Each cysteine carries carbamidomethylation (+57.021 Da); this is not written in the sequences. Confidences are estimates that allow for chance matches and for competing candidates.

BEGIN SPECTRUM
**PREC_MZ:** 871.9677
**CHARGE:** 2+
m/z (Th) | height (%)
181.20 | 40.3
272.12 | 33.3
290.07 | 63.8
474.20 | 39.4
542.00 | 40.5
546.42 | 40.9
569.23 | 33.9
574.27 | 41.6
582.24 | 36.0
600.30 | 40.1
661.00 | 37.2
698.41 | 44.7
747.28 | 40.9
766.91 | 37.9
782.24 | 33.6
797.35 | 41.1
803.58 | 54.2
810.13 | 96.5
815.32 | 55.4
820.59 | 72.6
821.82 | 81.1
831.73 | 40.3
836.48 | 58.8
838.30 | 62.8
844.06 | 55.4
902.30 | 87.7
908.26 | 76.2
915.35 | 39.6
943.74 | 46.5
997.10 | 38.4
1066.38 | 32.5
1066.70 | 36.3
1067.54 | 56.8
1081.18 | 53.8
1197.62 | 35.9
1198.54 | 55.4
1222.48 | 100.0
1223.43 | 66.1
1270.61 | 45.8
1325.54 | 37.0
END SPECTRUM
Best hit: FAALAAHDGIVMASGALK
Match confidence: high, 90%
PTMs: none
Formula: C78H127N21O22S
Precursor mass error: +1.3 ppm
Residues whose order the peaks leave open: F1-A3, L4-A5, H7-D8, G9-V11, A13-K18
Ions assigned: y6 at 546.42 | y12 at 1198.54 | b3 at 290.07 | b5 at 474.20 | b8 at 797.35 | b11 at 1066.70 | b12 at 1197.62 | b3-H2O at 272.12

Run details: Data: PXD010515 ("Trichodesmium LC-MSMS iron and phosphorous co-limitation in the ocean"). The sample derives from Trichodesmium erythraeum IMS101. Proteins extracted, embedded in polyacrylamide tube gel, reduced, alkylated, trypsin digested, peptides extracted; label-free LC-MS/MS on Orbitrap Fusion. Experimental condition: strain: IMS101. Proteins were proteolysed with trypsin. Data were collected on Orbitrap Fusion. Fragments were measured at unit resolution, so match them within 0.5 m/z.